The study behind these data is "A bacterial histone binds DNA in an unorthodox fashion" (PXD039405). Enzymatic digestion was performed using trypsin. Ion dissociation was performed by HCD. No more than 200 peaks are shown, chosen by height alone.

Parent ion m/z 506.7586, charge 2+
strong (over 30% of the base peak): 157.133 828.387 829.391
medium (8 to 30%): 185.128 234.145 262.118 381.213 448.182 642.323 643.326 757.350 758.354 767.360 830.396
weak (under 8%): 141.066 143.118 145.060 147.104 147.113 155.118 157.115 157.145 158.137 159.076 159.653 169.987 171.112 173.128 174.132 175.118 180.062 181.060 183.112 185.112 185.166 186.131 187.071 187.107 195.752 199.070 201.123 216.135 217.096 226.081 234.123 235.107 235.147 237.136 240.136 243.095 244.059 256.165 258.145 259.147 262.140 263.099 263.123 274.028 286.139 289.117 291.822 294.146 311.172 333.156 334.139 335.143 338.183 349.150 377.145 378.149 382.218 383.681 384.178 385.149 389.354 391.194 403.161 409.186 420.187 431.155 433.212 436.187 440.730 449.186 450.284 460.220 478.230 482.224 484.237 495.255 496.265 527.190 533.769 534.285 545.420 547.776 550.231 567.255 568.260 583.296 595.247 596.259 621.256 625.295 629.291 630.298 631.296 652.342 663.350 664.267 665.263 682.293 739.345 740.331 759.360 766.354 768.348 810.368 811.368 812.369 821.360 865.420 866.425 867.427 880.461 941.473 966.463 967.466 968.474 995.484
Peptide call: AIADFNFSK
How sure: 99%
Modifications: none
Molecular formula: C47H69N11O14
Calculated monoisotopic mass: 1011.5025 Da
Matched intensity: 71%
Bond coverage: 8 of 8
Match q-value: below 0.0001
Taxon: Bdellovibrio bacteriovorus
Matched peaks: 157.133: a2; 828.387: y7; 829.391: y7 13C; 185.128: b2; 642.323: y5; 381.213: y3; 757.350: y6; 262.118: int(FN); 830.396: y7 13C2; 448.182: int(ADFN); 758.354: y6 13C; 234.145: y2; 643.326: y5 13C; 495.255: y4; 158.137: a2 13C; 147.113: y1; 377.145: int(DFN); 334.139: int(ADF); 478.230: y4-NH3; 811.368: y7-NH3; 382.218: y3 13C; 234.123: int(FN-CO); 235.107: int(FS); 187.071: int(AD); 256.165: b3; 812.369: y7-NH3 13C; 449.186: int(ADFN) 13C; 759.360: y6 13C2; 409.186: int(FNF); 378.149: int(DFN) 13C; 349.150: int(NFS); 625.295: y5-NH3; 740.331: y6-NH3; 941.473: y8; 186.131: b2 13C; 739.345: y6-H2O; 159.076: int(AD-CO); 217.096: int(FS-H2O); 335.143: int(ADF) 13C; 216.135: y2-H2O; 263.123: int(FN) 13C; 235.147: y2 13C